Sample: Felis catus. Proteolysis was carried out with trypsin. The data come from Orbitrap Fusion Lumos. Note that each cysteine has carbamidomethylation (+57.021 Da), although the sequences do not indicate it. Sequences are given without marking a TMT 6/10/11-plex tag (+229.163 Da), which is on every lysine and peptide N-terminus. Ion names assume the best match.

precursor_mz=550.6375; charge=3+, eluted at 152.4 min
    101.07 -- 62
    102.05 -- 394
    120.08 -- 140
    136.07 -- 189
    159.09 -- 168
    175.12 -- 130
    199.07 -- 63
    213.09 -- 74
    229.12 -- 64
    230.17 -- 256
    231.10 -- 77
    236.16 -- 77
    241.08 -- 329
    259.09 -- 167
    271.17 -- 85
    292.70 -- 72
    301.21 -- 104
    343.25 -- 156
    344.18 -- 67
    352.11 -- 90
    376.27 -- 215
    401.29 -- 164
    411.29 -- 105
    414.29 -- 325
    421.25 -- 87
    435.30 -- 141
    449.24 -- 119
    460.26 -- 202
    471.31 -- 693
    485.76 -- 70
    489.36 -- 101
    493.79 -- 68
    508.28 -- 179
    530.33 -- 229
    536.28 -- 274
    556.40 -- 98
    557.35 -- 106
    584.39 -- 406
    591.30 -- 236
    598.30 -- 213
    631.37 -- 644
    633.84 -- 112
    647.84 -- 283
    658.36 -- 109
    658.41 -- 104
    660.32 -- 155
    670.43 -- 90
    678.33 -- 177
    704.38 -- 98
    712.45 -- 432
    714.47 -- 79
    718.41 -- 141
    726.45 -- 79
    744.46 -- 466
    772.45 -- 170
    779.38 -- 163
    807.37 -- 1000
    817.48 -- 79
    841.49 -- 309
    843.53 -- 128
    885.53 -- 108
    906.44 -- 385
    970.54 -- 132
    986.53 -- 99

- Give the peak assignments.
  175.12  y1+ +R
401.29  y3+ +IL
530.33  y4+ +E
631.37  y5+ +T
744.46  y6+ +L
843.53  y7+ +V
460.26  b2+ +TE
591.30  b3+ +M
678.33  b4+ +S
807.37  b5+ +E
906.44  b6+ +V
271.17  y2-NH3+
726.45  y6-H2O+
660.32  b4-H2O+
779.38  a5+
344.18  internal LTE
102.05  immonium E
230.17  tag ion

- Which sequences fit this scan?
  TEMSEVLTEILR (99%)

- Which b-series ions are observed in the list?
  b2, b3, b4, b5 and b6.